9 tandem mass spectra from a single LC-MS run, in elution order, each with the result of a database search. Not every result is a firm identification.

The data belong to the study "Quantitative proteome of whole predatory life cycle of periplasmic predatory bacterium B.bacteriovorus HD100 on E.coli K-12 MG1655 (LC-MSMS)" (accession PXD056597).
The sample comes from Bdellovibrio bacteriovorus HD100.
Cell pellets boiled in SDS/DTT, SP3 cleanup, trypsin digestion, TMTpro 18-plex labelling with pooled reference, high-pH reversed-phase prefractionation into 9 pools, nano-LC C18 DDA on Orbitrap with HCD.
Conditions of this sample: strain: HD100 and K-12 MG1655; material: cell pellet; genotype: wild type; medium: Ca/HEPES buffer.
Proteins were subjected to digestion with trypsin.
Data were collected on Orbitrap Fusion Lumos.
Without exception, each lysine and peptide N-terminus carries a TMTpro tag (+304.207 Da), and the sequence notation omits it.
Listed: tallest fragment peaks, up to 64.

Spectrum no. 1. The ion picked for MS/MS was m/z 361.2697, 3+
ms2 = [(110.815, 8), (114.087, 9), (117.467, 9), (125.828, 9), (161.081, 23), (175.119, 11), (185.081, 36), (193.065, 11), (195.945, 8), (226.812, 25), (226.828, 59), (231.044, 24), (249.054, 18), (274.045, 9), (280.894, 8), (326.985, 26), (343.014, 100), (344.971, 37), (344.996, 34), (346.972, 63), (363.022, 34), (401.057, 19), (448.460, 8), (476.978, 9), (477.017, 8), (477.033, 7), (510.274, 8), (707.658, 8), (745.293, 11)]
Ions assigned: none
Putative peptide: no reliable match
Measured neutral mass: 1080.787 Da

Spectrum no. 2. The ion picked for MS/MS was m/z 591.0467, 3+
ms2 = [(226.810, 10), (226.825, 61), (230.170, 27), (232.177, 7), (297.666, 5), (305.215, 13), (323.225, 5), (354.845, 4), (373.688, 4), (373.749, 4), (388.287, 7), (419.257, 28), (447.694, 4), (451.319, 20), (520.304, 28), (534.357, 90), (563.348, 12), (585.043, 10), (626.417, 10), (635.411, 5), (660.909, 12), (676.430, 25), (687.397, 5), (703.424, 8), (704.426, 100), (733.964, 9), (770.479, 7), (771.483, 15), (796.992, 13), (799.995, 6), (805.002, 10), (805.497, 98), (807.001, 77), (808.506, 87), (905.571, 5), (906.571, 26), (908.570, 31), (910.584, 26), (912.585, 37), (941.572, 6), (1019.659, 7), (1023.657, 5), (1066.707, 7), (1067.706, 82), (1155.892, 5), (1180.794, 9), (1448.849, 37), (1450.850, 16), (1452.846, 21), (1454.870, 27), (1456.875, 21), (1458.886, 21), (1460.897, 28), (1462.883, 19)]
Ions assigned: y1+ (451.32) | y4+ (1067.71) | y4++ (534.36) | y5+ (1180.79) | y6++ (626.42) | b1+ (419.26) | b2+ (520.30) | b4+ (704.43) | b7++ (660.91) | b4-NH3+ (687.40) | a3+ (563.35) | a4+ (676.43) | precursor-H2O+++ (585.04) | tag ion (305.22)
Putative peptide: NTAIPSKK - 80%
Measured neutral mass: 1770.118 Da

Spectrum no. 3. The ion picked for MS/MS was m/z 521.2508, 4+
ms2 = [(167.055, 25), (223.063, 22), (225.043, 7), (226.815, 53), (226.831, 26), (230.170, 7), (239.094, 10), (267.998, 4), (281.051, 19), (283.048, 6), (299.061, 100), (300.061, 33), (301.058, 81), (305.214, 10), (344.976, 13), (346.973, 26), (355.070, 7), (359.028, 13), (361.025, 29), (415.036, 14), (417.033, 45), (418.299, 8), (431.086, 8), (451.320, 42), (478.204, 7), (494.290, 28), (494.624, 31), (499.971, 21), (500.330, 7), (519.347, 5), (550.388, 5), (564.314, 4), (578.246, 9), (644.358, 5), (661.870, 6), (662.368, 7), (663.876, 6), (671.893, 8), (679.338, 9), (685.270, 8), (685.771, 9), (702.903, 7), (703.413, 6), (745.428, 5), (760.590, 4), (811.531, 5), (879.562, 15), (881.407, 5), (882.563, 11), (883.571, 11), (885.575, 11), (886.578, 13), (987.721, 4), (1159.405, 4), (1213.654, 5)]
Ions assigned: none
Putative peptide: no peptide assigned
Measured neutral mass: 2080.974 Da

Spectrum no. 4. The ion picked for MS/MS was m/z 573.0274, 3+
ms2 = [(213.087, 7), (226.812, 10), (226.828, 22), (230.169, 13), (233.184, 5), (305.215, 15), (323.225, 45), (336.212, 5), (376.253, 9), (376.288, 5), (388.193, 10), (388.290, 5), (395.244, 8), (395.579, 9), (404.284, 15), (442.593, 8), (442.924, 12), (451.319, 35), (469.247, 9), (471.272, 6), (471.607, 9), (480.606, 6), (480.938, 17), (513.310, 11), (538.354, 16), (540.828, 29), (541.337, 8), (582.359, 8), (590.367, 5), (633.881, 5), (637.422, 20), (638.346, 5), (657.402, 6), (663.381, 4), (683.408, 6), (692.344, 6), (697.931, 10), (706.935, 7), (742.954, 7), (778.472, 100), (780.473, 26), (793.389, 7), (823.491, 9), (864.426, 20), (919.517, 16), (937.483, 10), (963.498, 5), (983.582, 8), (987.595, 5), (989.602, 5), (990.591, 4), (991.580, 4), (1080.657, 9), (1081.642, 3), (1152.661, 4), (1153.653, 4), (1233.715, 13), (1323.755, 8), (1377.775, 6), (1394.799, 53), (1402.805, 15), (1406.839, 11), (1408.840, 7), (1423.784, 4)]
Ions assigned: none
Putative peptide: none found
Measured neutral mass: 1716.060 Da

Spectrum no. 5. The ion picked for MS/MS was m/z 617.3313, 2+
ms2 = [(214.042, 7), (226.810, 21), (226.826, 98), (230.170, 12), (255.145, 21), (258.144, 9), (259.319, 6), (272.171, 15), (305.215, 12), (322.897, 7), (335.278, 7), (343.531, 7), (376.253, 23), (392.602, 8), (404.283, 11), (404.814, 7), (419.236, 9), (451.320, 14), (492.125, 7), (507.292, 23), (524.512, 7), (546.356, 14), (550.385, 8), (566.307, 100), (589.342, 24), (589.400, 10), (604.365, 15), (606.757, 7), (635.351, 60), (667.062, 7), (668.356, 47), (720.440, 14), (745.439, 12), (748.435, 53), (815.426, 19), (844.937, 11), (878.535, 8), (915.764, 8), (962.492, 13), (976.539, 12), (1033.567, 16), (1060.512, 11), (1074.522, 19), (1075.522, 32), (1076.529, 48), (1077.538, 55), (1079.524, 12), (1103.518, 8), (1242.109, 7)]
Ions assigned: y2+ (272.17) | y3+ (419.24) | y4+ (566.31) | b3+ (668.36) | b4+ (815.43) | b5+ (962.49) | y2-NH3+ (255.15) | tag ion (305.22)
Putative peptide: TFDFFPR - 35%
Measured neutral mass: 1232.648 Da

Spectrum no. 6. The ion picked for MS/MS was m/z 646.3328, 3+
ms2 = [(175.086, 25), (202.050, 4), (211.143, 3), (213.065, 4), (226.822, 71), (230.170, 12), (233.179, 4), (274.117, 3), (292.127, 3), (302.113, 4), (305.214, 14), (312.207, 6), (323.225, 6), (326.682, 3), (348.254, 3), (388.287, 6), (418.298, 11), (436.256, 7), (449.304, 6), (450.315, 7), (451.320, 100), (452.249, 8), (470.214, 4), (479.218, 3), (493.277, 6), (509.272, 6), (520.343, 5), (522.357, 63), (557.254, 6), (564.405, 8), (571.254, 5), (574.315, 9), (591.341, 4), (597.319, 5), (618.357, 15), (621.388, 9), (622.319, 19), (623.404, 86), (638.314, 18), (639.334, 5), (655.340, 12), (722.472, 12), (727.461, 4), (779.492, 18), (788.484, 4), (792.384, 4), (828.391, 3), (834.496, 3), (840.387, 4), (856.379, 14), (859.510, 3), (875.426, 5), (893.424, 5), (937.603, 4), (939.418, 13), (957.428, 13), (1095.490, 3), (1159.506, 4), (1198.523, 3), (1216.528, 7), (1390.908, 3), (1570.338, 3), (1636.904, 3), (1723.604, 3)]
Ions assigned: none
Putative peptide: unknown
Measured neutral mass: 1935.977 Da

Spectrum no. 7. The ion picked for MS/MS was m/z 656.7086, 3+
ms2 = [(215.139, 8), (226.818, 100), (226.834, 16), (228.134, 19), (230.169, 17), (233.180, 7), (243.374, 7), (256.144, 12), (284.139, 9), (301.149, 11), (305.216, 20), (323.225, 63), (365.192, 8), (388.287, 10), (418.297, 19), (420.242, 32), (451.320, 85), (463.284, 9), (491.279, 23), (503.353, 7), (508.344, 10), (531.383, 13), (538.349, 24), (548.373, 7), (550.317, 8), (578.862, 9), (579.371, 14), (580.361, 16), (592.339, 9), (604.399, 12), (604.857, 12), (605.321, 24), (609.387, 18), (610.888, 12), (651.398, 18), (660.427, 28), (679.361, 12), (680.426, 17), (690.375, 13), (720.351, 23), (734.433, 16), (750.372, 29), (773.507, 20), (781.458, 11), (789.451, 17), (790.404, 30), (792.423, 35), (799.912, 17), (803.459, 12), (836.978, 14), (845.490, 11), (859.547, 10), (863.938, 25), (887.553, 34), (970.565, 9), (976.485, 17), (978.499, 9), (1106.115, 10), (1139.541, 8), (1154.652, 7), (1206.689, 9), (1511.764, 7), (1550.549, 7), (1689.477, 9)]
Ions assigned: y1+ (451.32) | y2+ (580.36) | y3+ (651.40) | b1+ (418.30) | b2+ (531.38) | b3+ (660.43) | b4+ (773.51) | b5+ (887.55) | y4-CH4SO+ (734.43) | tag ion (305.22)
Putative peptide: LIEINPWM[+15.9949]AEK - 98%
Calculated monoisotopic mass: 1967.1047 Da
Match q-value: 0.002
Measured neutral mass: 1967.104 Da

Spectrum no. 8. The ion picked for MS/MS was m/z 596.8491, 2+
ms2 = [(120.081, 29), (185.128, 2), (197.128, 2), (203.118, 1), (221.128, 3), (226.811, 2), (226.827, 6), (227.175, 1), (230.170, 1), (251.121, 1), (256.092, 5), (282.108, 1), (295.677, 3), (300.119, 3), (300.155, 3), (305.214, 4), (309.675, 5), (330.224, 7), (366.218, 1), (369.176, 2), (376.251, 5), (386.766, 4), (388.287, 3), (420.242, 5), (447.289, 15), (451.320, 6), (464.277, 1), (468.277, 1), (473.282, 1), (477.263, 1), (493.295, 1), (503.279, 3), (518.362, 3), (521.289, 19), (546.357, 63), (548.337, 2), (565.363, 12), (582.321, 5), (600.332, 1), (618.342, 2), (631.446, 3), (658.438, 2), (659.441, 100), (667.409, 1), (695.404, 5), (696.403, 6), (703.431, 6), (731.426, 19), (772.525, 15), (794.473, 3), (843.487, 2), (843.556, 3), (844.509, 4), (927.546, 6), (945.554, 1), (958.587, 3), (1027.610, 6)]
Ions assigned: none
Putative peptide: not identified
Measured neutral mass: 1191.684 Da
Seems to contain ions of: DTPILTFMNK, 3+, precursor 596.68. Ions: y1+ (451.32) | b2+ (521.29) | y2+ (565.36) | b3+ (618.34) | y3+ (696.40) | b4+ (731.43) | b5+ (844.51) | b6+ (945.55)

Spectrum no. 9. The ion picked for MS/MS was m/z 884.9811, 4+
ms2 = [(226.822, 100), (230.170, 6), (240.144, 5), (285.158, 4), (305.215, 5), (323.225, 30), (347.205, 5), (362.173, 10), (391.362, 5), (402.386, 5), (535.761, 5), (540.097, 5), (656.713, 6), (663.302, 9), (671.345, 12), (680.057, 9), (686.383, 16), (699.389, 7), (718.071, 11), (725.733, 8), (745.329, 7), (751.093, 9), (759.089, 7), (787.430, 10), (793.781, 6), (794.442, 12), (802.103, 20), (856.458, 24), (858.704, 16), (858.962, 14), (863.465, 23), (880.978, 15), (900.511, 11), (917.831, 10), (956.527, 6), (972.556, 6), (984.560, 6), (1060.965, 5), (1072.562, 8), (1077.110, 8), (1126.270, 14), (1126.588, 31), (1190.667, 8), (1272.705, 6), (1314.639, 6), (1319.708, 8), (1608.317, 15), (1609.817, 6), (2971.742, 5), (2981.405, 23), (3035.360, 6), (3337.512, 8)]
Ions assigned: none
Putative peptide: no reliable match
Measured neutral mass: 3535.895 Da